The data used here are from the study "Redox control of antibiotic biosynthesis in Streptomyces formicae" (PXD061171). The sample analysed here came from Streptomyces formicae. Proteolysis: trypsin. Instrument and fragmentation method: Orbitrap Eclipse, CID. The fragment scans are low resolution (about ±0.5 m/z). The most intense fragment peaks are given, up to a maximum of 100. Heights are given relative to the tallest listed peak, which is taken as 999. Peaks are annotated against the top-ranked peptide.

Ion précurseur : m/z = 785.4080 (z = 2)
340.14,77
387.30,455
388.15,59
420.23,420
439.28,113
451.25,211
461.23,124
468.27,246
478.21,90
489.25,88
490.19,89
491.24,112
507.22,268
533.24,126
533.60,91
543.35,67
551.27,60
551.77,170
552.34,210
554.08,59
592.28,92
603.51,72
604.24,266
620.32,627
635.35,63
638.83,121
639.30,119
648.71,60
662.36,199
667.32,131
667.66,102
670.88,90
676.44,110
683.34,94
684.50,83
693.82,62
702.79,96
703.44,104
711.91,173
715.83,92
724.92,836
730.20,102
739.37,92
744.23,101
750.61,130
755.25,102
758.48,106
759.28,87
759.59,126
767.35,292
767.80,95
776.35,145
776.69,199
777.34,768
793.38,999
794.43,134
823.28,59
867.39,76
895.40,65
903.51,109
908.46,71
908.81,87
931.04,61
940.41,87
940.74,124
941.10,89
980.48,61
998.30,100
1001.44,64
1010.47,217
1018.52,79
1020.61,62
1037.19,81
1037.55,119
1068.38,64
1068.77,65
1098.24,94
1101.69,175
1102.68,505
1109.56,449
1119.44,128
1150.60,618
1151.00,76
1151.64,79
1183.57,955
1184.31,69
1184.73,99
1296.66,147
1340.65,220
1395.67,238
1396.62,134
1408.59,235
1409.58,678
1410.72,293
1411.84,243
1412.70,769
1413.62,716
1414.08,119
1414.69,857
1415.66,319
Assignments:
y(3) 387.30
y(3) isotope 388.15
b(1) 420.23
b(2) 533.24
b(3) 662.36
p-H2O++ 776.69
b(4) 777.34
y(6) 793.38
y(6) isotope 794.43
y(7) 908.46
b(5) 940.41
y(8) 1037.55
b(6) 1068.38
y(9) 1150.60
b(7) 1183.57
b(8) 1296.66
b(9) 1395.67
b(9) isotope 1396.62
Matches:
1. [+304.2071]-DIEDYQDLVR, secure, 99%
Molecular formula: C62[13C]7H109N15[15N]2O24
Calculated monoisotopic mass: 1568.8007 Da
Precursor mass error: +0.5 ppm
Share of listed intensity explained: 29%
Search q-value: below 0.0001
Protein's organism: Streptomyces formicae
Order taken from the database: none